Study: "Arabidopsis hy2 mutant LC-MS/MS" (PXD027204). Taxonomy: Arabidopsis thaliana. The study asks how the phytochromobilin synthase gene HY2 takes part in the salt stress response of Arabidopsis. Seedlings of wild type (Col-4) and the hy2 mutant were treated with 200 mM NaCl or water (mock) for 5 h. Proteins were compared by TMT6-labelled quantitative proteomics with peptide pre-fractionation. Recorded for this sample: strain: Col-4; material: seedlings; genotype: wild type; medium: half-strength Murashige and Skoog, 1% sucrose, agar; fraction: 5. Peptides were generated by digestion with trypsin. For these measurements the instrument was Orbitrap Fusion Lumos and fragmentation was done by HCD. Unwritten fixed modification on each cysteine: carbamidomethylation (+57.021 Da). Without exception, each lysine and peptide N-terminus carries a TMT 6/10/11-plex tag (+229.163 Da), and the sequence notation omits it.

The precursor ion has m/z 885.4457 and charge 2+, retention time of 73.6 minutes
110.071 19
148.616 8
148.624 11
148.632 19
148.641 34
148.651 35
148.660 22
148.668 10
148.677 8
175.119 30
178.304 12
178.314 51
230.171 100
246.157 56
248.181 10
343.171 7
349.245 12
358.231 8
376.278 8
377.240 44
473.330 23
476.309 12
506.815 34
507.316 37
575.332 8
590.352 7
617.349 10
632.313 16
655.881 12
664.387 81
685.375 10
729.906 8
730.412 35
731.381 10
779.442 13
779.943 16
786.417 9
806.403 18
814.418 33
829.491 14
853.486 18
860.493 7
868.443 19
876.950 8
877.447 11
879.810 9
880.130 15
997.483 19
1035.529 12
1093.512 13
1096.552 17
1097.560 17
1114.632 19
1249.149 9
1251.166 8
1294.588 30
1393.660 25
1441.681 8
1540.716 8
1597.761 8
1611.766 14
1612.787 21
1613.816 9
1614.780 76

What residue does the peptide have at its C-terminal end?
Arginine, i.e. R.

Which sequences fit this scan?
FVNSGTEACMGVLR (0.99)

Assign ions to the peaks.
175.119 -> y1, 230.171 -> whole tag, 349.245 -> a1, 377.240 -> b1, 476.309 -> b2, 575.332 -> y5, 590.352 -> b3, 806.403 -> y7, 1035.529 -> b8, 1093.512 -> y10, 1294.588 -> y12, 1393.660 -> y13
Further peaks fit a co-eluting peptide: NKPVDLSDMVVEHVQQNSR [z=3] - 632.313 -> y5, 731.381 -> y6, 868.443 -> y7, 997.483 -> y8, 1096.552 -> y9, 1441.681 -> y12